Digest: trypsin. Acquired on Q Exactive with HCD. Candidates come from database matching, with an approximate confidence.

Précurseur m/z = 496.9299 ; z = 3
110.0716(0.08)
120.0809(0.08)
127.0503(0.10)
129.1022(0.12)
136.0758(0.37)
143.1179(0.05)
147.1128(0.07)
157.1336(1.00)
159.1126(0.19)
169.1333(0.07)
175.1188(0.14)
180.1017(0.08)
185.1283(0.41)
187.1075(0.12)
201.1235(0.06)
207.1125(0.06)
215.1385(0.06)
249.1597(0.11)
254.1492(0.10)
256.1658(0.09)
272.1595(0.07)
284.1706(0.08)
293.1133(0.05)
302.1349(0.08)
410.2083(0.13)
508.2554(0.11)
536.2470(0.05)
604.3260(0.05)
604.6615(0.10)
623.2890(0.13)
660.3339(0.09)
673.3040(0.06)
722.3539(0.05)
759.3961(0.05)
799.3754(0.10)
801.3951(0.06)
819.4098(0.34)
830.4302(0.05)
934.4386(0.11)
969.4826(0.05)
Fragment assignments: {"y1 +K": 147.11, "y2 +H": 284.17, "y5 +DSH": 623.29, "y6 +V": 722.35, "y7 +P": 819.41, "y7^2": 410.21, "y8 +D": 934.44, "b2 +AI": 185.13, "b3 +A": 256.17, "y1-18": 129.10, "y7-18": 801.40, "a2": 157.13, "int SV-28": 159.11, "int SV": 187.11, "int LS": 201.12, "int ALS-18": 254.15, "int ALS": 272.16, "int SVD": 302.13, "int PVDSH": 536.25, "int PVDSHH": 673.30, "immonium H": 110.07}
Ranked matches:
#1 AIALSVDPVDSHHK - confident
Elemental formula: C65H105N19O21; Calculated mass: 1487.7732 Da; Error: -3.6 ppm; Share of listed intensity explained: 66%; Bonds covered: 8 of 13; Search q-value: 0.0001; Observed mass: 1487.768 Da